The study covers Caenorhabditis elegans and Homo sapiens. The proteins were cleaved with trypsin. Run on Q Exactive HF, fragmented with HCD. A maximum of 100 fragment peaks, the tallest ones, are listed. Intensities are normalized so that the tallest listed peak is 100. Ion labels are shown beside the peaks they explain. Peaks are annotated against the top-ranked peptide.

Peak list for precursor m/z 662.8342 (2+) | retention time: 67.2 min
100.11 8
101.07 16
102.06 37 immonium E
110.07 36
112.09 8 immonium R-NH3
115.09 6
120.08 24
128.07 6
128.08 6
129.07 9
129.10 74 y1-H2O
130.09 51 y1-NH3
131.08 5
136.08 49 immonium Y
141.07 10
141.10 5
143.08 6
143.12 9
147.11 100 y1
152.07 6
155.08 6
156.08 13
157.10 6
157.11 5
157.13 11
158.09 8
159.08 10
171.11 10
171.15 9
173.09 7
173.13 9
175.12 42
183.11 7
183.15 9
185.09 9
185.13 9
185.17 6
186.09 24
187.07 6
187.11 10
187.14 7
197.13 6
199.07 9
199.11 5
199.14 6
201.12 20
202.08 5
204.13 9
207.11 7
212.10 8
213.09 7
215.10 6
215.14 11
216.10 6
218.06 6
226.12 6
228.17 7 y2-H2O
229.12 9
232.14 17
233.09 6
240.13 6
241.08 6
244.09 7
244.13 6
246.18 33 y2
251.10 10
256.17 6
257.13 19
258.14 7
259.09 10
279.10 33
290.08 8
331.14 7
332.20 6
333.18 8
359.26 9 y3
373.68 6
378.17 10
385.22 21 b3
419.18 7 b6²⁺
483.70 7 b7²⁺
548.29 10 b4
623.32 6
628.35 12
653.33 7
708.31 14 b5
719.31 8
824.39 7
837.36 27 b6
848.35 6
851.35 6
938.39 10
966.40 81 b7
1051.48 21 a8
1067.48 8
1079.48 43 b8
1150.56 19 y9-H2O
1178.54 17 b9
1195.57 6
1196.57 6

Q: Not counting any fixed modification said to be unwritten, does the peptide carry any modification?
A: Yes: carbamidomethylation on C5.

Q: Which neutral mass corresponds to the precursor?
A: With 1.00728 as the proton mass, (m/z − 1.00728) × 2 = 1323.654 Da.

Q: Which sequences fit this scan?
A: RLDYC(cam)EELVK
Certainty: secure
Alternative assignments: -

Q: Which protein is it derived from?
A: DUF155 domain-containing protein (CELE_ZK1010.2, G5EEZ0, Caenorhabditis elegans), residues 307 to 316.

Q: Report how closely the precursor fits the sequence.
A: That is an error of +3.4 ppm, since the calculated m/z is 662.8319.

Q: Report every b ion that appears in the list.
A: b3, b4, b5, b6, b7, b8 and b9.

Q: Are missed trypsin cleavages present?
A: Yes, 1: after R1.